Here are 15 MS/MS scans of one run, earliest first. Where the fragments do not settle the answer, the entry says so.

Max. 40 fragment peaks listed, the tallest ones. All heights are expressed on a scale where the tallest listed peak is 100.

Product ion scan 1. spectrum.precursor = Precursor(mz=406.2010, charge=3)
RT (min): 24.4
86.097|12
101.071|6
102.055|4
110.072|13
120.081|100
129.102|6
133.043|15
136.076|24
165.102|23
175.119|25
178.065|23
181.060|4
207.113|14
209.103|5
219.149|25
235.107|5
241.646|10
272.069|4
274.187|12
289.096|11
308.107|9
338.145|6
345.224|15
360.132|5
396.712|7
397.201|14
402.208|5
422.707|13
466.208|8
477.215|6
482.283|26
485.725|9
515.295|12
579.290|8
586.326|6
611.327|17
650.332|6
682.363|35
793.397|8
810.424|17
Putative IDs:
1. VFC(cam)QAEHAVR: 75%
Measured neutral mass: 1215.581 Da
Labelled peaks: 101.07 [imm. Q] | 102.06 [imm. E] | 110.07 [imm. H] | 120.08 [imm. F] | 133.04 [imm. C(cam)] | 175.12 [y1] | 209.10 [int HA] | 219.15 [a2] | 241.65 [y4(2+)] | 274.19 [y2] | 289.10 [int C(cam)Q] | 308.11 [int FC(cam)] | 338.15 [int AEH] | 345.22 [y3] | 360.13 [int C(cam)QA] | 396.71 [y7-H2O(2+)] | 397.20 [y7-NH3(2+)] | 466.21 [int QAEH] | 477.22 [y8-NH3(2+)] | 482.28 [y4] | 485.73 [y8(2+)] | 611.33 [y5] | 682.36 [y6] | 793.40 [y7-NH3] | 810.42 [y7]

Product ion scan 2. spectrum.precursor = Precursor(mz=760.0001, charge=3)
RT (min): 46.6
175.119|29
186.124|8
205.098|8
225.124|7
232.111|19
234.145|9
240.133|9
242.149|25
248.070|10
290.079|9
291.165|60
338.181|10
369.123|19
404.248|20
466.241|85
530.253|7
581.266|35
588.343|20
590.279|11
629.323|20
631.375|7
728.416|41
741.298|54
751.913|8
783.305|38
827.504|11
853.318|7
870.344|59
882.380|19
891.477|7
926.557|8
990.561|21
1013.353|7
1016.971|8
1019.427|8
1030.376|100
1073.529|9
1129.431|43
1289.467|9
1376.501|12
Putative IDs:
1. LQKEGLTMSC(cam)VC(cam)EC(cam)DGAYR at M+1: 99%
Theoretical neutral mass: 2275.9694 Da | Share of listed intensity explained: 56% | Backbone bonds with an ion: 11 of 18 | Taxon: Dreissena polymorpha | Measured neutral mass: 2276.978 Da (M+1 peak) | Order not fixed by the main ion series: L1-Q2, K3-M8, G16-A17
Labelled peaks: 175.12 [y1] | 225.12 [b2-NH3] | 242.15 [b2] | 248.07 [int SC(cam)] | 290.08 [int C(cam)E] | 338.18 [y2] | 466.24 [y4] | 581.27 [y5] | 741.30 [y6] | 853.32 [y7-NH3] | 870.34 [y7] | 1013.35 [y8-NH3] | 1030.38 [y8] | 1129.43 [y9] | 1289.47 [y10] | 1376.50 [y11]

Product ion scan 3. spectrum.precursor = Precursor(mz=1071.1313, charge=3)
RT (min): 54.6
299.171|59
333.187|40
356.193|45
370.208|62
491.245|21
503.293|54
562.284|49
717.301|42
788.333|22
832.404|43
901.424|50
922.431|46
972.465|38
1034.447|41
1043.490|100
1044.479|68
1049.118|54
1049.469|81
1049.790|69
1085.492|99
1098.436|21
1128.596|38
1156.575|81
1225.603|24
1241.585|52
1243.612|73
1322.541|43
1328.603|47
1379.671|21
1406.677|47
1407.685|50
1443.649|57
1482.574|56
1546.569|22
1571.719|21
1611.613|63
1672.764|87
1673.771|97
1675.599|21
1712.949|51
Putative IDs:
1. C(cam)AVRDDALAALSYKEC(cam)C(cam)QC(cam)C(cam)QM(ox)GLSAR at M+2: 99%
Theoretical neutral mass: 3208.3651 Da | Share of listed intensity explained: 45% | Backbone bonds with an ion: 13 of 26 | Taxon: Dreissena polymorpha | Measured neutral mass: 3210.372 Da (M+2 peak) | Order not fixed by the main ion series: C1-D6, C16-Q18, C19-M22, G23-L24, S25-R27
Labelled peaks: 333.19 [y3] | 503.29 [y5] | 717.30 [b6] | 788.33 [b7] | 832.40 [b15(2+)] | 901.42 [b8] | 972.47 [b9] | 1034.45 [y9-CH4SO] | 1043.49 [b10] | 1098.44 [y9] | 1156.58 [b11] | 1225.60 [b12-H2O] | 1243.61 [b12] | 1322.54 [y11-CH4SO] | 1406.68 [b13] | 1407.69 [b13+i] | 1482.57 [y12-CH4SO] | 1546.57 [y12] | 1611.61 [y13-CH4SO] | 1675.60 [y13]

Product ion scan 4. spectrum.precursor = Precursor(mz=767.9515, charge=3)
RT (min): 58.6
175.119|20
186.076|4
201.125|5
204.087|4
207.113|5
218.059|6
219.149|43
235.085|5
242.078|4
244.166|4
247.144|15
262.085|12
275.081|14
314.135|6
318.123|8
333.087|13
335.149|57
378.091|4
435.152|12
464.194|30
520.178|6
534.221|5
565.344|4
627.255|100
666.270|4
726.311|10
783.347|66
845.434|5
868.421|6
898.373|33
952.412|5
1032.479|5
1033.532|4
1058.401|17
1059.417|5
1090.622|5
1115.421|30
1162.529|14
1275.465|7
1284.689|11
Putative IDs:
1. VFGDN(deam)MTC(cam)TC(cam)GC(cam)DGVYEC(cam)R: 90%
Theoretical neutral mass: 2300.8265 Da | Precursor error: +2.7 ppm | Share of listed intensity explained: 79% | Backbone bonds with an ion: 11 of 18 | Taxon: Dreissena polymorpha | Measured neutral mass: 2300.833 Da | Order not fixed by the main ion series: V1-F2, G3-N5, M6-T9, G14-V15
Labelled peaks: 175.12 [y1] | 218.06 [int C(cam)G] | 219.15 [a2] | 247.14 [b2] | 262.09 [int TC(cam)] | 314.14 [y4(2+)] | 318.12 [y2-NH3] | 333.09 [int GC(cam)D] | 335.15 [y2] | 378.09 [int C(cam)GC(cam)] | 435.15 [int FGDN(deam)] | 464.19 [y3] | 534.22 [b5] | 627.26 [y4] | 783.35 [y6] | 898.37 [y7] | 1058.40 [y8] | 1115.42 [y9] | 1275.47 [y10]

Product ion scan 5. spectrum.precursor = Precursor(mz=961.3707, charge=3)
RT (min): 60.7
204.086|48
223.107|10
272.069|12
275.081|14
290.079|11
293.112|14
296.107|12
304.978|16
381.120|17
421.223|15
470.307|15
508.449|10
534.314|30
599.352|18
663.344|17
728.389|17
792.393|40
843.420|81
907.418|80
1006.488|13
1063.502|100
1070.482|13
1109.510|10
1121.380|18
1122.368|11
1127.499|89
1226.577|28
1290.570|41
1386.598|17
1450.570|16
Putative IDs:
1. LTC(cam)NC(cam)EC(cam)GGSYEC(cam)YGYDEEIM(ox)VR at M+1: 90%
Theoretical neutral mass: 2880.0805 Da | Share of listed intensity explained: 83% | Backbone bonds with an ion: 8 of 22 | Taxon: Dreissena polymorpha | Measured neutral mass: 2881.090 Da (M+1 peak) | Order not fixed by the main ion series: L1-C13, M21-R23
Labelled peaks: 272.07 [int C(cam)E-H2O] | 275.08 [int C(cam)N] | 290.08 [int C(cam)E] | 293.11 [int YE] | 381.12 [int C(cam)YG] | 421.22 [y3] | 470.31 [y4-CH4SO] | 534.31 [y4] | 599.35 [y5-CH4SO] | 663.34 [y5] | 728.39 [y6-CH4SO] | 792.39 [y6] | 843.42 [y7-CH4SO] | 907.42 [y7] | 1006.49 [y8-CH4SO] | 1063.50 [y9-CH4SO] | 1070.48 [y8] | 1109.51 [y9-H2O] | 1121.38 [b10-H2O] | 1122.37 [b10-NH3] | 1127.50 [y9] | 1290.57 [y10] | 1386.60 [y11-CH4SO]

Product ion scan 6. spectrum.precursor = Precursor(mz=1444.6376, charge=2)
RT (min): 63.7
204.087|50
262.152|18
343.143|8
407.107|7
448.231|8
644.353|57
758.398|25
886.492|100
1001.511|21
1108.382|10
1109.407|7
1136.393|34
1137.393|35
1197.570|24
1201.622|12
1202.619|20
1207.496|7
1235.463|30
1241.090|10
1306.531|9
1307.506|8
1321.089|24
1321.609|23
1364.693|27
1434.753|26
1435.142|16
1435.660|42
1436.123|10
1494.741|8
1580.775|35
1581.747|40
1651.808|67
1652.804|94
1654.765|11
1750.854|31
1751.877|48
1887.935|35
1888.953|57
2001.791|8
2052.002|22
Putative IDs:
1. MDC(cam)SPNMYHVASEYTVDKNPVWSR at M+2: 80%
2. MDC(cam)SPN(deam)MYHVASEYTVDKNPVWSR at M+1: 20%
Taxon: Dreissena polymorpha | Measured neutral mass: 2887.261 Da (M+2 peak)
Labelled peaks for the first candidate: 262.15 [y2] | 343.14 [int PNM] | 407.11 [b3] | 448.23 [y3] | 644.35 [y5] | 758.40 [y6] | 886.49 [y7] | 1001.51 [y8] | 1136.39 [b9] | 1137.39 [b9+i] | 1201.62 [y10] | 1202.62 [y10+i] | 1235.46 [b10] | 1364.69 [y11] | 1435.14 [prec-NH3(2+)] | 1580.78 [y13] | 1651.81 [y14] | 1652.80 [y14+i] | 1750.85 [y15] | 1887.94 [y16] | 1888.95 [y16+i]

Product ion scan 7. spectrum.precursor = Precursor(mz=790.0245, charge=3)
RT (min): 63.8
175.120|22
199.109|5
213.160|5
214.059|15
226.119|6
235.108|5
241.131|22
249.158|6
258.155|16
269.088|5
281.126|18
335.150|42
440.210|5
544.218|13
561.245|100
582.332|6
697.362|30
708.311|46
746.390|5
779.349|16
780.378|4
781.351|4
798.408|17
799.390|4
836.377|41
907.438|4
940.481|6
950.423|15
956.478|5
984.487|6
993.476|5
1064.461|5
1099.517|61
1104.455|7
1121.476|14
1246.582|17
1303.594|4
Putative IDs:
1. TRPQVDTWDFGNNGAFPEC(cam)R at M+1: 99%
Theoretical neutral mass: 2366.0498 Da | Share of listed intensity explained: 87% | Backbone bonds with an ion: 15 of 19 | Taxon: Dreissena polymorpha | Measured neutral mass: 2367.052 Da (M+1 peak) | Order not fixed by the main ion series: T1-R2, P3-V5, P17-E18
Labelled peaks: 175.12 [y1] | 226.12 [int PQ] | 241.13 [b2-NH3] | 258.16 [b2] | 281.13 [y4(2+)] | 335.15 [y2] | 440.21 [int PQVD] | 544.22 [y4-NH3] | 561.25 [y4] | 582.33 [b5] | 697.36 [b6] | 708.31 [y5] | 779.35 [y6] | 798.41 [b7] | 836.38 [y7] | 950.42 [y8] | 984.49 [b8] | 1064.46 [y9] | 1099.52 [b9] | 1104.46 [y10-NH3] | 1121.48 [y10] | 1246.58 [b10] | 1303.59 [b11]

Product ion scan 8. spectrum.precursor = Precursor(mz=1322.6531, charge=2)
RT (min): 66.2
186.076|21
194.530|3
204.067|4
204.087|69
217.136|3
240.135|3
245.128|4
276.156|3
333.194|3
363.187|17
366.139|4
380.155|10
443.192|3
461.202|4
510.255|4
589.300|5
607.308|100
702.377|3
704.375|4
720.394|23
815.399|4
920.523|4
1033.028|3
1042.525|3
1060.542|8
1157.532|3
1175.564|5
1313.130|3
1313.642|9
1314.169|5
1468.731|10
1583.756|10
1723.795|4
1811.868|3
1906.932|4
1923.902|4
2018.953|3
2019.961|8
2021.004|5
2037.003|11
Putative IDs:
1. EKGFNKENIDFSAQDTVLPFSEK at M+1: 90%
Theoretical neutral mass: 2642.2864 Da | Share of listed intensity explained: 63% | Backbone bonds with an ion: 9 of 22 | Taxon: Dreissena polymorpha | Measured neutral mass: 2643.292 Da (M+1 peak) | Order not fixed by the main ion series: E1-K6, E7-I9, F11-D15, T16-V17, E22-K23
Labelled peaks: 240.14 [b2-H2O] | 245.13 [int PF] | 276.16 [y2] | 333.19 [int KGF] | 363.19 [y3] | 461.20 [int PFSE] | 510.26 [y4] | 589.30 [y5-H2O] | 607.31 [y5] | 702.38 [y6-H2O] | 704.38 [b6] | 720.39 [y6] | 815.40 [b7-H2O] | 1042.53 [b9-H2O] | 1060.54 [b9] | 1175.56 [b10] | 1313.13 [prec-H2O(2+)] | 1313.64 [prec-NH3(2+)] | 1468.73 [y13] | 1583.76 [y14] | 1723.80 [b15] | 1923.90 [b17] | 2019.96 [b18-NH3] | 2037.00 [b18]

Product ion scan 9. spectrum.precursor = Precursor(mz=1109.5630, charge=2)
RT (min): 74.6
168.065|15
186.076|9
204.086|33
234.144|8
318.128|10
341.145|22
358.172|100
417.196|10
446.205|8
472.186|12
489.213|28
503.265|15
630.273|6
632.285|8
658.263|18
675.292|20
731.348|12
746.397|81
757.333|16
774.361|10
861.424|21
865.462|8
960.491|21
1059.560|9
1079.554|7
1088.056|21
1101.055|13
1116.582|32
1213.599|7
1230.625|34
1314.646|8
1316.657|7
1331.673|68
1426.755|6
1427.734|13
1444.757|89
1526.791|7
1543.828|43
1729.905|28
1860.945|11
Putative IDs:
1. DAK(carb)MWVLTNGVVDSRPC(cam)VK: 85%
2. (carb)-DAKMWVLTNGVVDSRPC(cam)VK: 5%
Theoretical neutral mass: 2217.1034 Da | Precursor error: +3.6 ppm | Share of listed intensity explained: 85% | Backbone bonds with an ion: 12 of 18 | Measured neutral mass: 2217.111 Da | Order not fixed by the main ion series: D1-K3, S14-R15, P16-K19
Labelled peaks for the first candidate: 318.13 [int MW] | 341.15 [b3-NH3] | 358.17 [b3] | 417.20 [int MWV] | 472.19 [b4-NH3] | 489.21 [b4] | 503.27 [y4] | 658.26 [b5-NH3] | 675.29 [b5] | 746.40 [y6] | 757.33 [b6-NH3] | 774.36 [b6] | 861.42 [y7] | 865.46 [y15(2+)] | 960.49 [y8] | 1059.56 [y9] | 1101.06 [prec-NH3(2+)] | 1116.58 [y10] | 1213.60 [y11-NH3] | 1230.63 [y11] | 1314.65 [y12-NH3] | 1331.67 [y12] | 1426.76 [y13-H2O] | 1427.73 [y13-NH3] | 1444.76 [y13] | 1526.79 [y14-NH3] | 1543.83 [y14] | 1729.91 [y15] | 1860.95 [y16]

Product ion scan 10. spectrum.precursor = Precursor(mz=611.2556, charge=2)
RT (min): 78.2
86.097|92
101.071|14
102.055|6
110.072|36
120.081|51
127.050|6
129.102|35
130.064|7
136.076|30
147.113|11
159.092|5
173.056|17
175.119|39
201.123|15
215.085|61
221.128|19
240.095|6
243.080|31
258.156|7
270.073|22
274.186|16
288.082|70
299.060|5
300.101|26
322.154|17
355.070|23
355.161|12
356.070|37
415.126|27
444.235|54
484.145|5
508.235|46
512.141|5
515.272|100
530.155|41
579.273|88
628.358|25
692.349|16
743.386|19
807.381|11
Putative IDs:
1. C(pyrocam)VGDDIAWM(ox)R: 70%
Measured neutral mass: 1220.497 Da
Labelled peaks: 86.10 [imm. L/I] | 159.09 [imm. W] | 173.06 [int GD] | 175.12 [y1] | 215.09 [a2] | 243.08 [b2] | 258.16 [y2-CH4SO] | 288.08 [int GDD] | 300.10 [b3] | 322.15 [y2] | 415.13 [b4] | 444.24 [y3-CH4SO] | 508.24 [y3] | 512.14 [b5-H2O] | 515.27 [y4-CH4SO] | 530.16 [b5] | 579.27 [y4] | 628.36 [y5-CH4SO] | 692.35 [y5] | 743.39 [y6-CH4SO] | 807.38 [y6]

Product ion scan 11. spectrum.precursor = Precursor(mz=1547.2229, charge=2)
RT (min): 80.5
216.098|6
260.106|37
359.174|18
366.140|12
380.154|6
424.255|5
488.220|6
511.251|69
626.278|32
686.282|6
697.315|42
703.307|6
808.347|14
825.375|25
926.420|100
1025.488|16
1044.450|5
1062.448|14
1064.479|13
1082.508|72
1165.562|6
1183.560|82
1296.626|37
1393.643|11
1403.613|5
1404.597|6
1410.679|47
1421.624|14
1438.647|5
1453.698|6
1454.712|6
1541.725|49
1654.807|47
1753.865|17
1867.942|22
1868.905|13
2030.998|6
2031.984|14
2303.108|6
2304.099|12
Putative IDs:
1. MQVENTSGNTYNVLMNITGVTQADGGSYK at M+1: 95%
Theoretical neutral mass: 3091.4227 Da | Share of listed intensity explained: 83% | Backbone bonds with an ion: 18 of 28 | Taxon: Dreissena polymorpha | Measured neutral mass: 3092.431 Da (M+1 peak) | Order not fixed by the main ion series: M1-Q2, N5-T6, G8-T10, Y11-N12, N16-I17, G25-K29
Labelled peaks: 216.10 [int NT] | 260.11 [b2] | 359.17 [b3] | 488.22 [b4] | 511.25 [y5] | 626.28 [y6] | 686.28 [b6-NH3] | 697.32 [y7] | 703.31 [b6] | 808.35 [y8-NH3] | 825.38 [y8] | 926.42 [y9] | 1025.49 [y10] | 1044.45 [b10-H2O] | 1062.45 [b10] | 1082.51 [y11] | 1183.56 [y12] | 1393.64 [y14-NH3] | 1410.68 [y14] | 1541.73 [y15] | 1654.81 [y16] | 1753.87 [y17] | 2031.00 [y19] | 2031.98 [y19+i] | 2303.11 [y22] | 2304.10 [y22+i]

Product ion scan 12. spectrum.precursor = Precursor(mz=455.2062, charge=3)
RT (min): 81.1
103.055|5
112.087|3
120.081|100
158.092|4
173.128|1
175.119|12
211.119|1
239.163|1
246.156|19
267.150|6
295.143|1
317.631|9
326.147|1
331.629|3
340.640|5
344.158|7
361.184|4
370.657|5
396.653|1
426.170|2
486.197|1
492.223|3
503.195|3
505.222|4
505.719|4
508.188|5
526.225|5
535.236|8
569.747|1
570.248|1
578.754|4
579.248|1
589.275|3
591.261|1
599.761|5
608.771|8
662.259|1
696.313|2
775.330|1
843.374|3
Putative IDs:
1. FFSIELPMDAR + a calcium ion in place of two protons (+37.947 Da) (site open): 90%
Measured neutral mass: 1362.597 Da
Labelled peaks: 112.09 [imm. R-NH3] | 120.08 [imm. F] | 158.09 [y1-NH3] | 175.12 [y1] | 246.16 [y2] | 267.15 [a2] | 295.14 [b2] | 344.16 [y3-NH3] | 361.18 [y3] | 426.17 [y7-H2O(2+)] | 492.22 [y4] | 526.23 [y9-H2O(2+)] | 535.24 [y9(2+)] | 589.28 [y5] | 599.76 [y10-H2O(2+)] | 608.77 [y10(2+)] | 775.33 [b6]

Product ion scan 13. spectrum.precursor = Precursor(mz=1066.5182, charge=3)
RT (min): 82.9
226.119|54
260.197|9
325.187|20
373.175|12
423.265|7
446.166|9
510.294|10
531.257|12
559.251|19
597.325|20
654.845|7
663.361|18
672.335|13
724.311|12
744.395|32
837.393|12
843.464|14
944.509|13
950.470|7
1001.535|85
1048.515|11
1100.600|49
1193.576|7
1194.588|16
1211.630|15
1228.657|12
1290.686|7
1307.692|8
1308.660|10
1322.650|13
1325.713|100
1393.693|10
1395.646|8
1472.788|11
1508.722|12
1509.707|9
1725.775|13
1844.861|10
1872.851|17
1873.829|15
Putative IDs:
1. ISGDWILSH(cam)QQADGC(cam)FPQVGTVFSSYLK: 70%
Measured neutral mass: 3196.533 Da
Labelled peaks: 226.12 [int PQ] | 260.20 [y2] | 325.19 [int PQV] | 373.18 [b4] | 423.27 [y3] | 446.17 [int SGDW] | 510.29 [y4] | 531.26 [a5] | 559.25 [b5] | 597.33 [y5] | 654.85 [y12-NH3(2+)] | 663.36 [y12(2+)] | 672.34 [b6] | 744.40 [y6] | 843.46 [y7] | 944.51 [y8] | 1001.54 [y9] | 1048.52 [b9-H2O] | 1100.60 [y10] | 1194.59 [b10] | 1211.63 [y11-NH3] | 1228.66 [y11] | 1307.69 [y12-H2O] | 1322.65 [b11] | 1325.71 [y12] | 1393.69 [b12] | 1472.79 [y13] | 1508.72 [b13] | 1725.78 [b15] | 1872.85 [b16]

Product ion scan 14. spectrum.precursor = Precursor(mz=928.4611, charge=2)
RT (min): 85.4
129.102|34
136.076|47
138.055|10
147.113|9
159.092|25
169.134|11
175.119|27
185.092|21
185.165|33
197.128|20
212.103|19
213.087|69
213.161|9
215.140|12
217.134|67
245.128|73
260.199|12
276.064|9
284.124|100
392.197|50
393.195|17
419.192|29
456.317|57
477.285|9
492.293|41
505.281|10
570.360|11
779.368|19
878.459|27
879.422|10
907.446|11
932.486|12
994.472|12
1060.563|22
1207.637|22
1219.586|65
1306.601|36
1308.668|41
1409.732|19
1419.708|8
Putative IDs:
1. PDAYTTFEDVFNPVIK: 99%
Theoretical neutral mass: 1854.9040 Da | Precursor error: +2.0 ppm | Share of listed intensity explained: 41% | Backbone bonds with an ion: 10 of 15 | Taxon: Dreissena polymorpha | Measured neutral mass: 1854.908 Da | Cleavage: one end was not made by the enzyme | Order not fixed by the main ion series: P1-D2, E8-F11, P13-V14
Labelled peaks: 129.10 [y1-H2O] | 136.08 [imm. Y] | 147.11 [y1] | 185.09 [a2] | 213.09 [b2] | 260.20 [y2] | 284.12 [b3] | 456.32 [y4] | 570.36 [y5] | 1060.56 [y9] | 1207.64 [y10] | 1308.67 [y11] | 1409.73 [y12]

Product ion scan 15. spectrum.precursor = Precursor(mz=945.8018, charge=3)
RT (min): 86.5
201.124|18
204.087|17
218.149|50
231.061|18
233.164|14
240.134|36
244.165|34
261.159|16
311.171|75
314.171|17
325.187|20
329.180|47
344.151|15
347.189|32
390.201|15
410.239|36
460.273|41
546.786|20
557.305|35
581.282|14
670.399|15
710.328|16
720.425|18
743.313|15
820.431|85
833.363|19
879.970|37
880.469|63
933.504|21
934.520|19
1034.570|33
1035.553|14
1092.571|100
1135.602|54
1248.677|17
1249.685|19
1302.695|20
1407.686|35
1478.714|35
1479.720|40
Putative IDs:
1. DDIPAAAVFLTNQASNENNEFLIEAK at M+1: 90%
Theoretical neutral mass: 2833.3770 Da | Share of listed intensity explained: 45% | Backbone bonds with an ion: 8 of 25 | Taxon: Dreissena polymorpha | Measured neutral mass: 2834.384 Da (M+1 peak) | Order not fixed by the main ion series: P4-Q13, S15-E20, F21-L22, A25-K26
Labelled peaks: 201.12 [y2-NH3] | 218.15 [y2] | 231.06 [b2] | 240.13 [int PAA] | 311.17 [int PAAA] | 314.17 [int IEA] | 329.18 [y3-H2O] | 344.15 [b3] | 347.19 [y3] | 390.20 [int EFL] | 410.24 [int PAAAV] | 460.27 [y4] | 557.31 [int PAAAVF] | 720.43 [y6] | 1407.69 [y12] | 1478.71 [y13] | 1479.72 [y13+i]

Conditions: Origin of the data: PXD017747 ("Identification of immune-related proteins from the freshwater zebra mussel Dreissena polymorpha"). The material is from Dreissena polymorpha. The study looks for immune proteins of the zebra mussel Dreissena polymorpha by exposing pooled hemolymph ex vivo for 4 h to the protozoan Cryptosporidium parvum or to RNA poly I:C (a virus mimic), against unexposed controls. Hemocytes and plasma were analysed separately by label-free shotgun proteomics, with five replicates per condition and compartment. Enzymatic digestion was performed using trypsin. Instrument | Q Exactive HF.